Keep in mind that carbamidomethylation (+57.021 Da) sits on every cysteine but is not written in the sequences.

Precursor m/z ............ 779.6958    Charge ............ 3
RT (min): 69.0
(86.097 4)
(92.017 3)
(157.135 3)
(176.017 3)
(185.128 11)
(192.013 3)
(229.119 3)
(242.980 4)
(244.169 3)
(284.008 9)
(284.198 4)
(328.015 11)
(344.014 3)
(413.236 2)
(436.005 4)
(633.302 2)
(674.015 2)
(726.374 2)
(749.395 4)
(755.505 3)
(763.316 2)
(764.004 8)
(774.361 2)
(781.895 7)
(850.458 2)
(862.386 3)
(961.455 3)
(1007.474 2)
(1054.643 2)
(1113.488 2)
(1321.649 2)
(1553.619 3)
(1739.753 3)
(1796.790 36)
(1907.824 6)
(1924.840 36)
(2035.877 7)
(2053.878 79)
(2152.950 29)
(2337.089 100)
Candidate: LAVEQGCEEGFRVVMNCNPK
Conf.: secure
Other candidates: n/a
Chemical formula: C97H157N29O32S3 | Calculated monoisotopic mass: 2336.0712 Da | Mass error: -2.4 ppm | Intensity explained: 57% | Bond coverage: 10 of 19 | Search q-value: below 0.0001 | Protein match: Histidine triad nucleotide-binding protein (DL347_02890, A0A0W0HUP7) | Species: Pseudomonas fluorescens | Observed mass: 2336.066 Da
Fragment matches:
86.097  immonium L/I
157.135  a2+
185.128  b2+
229.119  int(VE)
244.169  y2+
284.198  b3+
413.236  b4+
763.316  y6+
862.386  y7+
961.455  y8+
1321.649  y11+
1739.753  y14+
1796.790  y15+
1907.824  y16-NH3+
1924.840  y16+
2035.877  y17-H2O+
2053.878  y17+
2152.950  y18+

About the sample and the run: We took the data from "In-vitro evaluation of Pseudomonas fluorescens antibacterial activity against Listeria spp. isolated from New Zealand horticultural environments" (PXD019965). The biological material was derived from Pseudomonas fluorescens. Sample conditions: material: cells; medium: BHI broth; time: 24 h growth; extract: whole-cell lysate, tryptic digest. The peptides result from digestion with trypsin. The instrument used was TripleTOF 6600.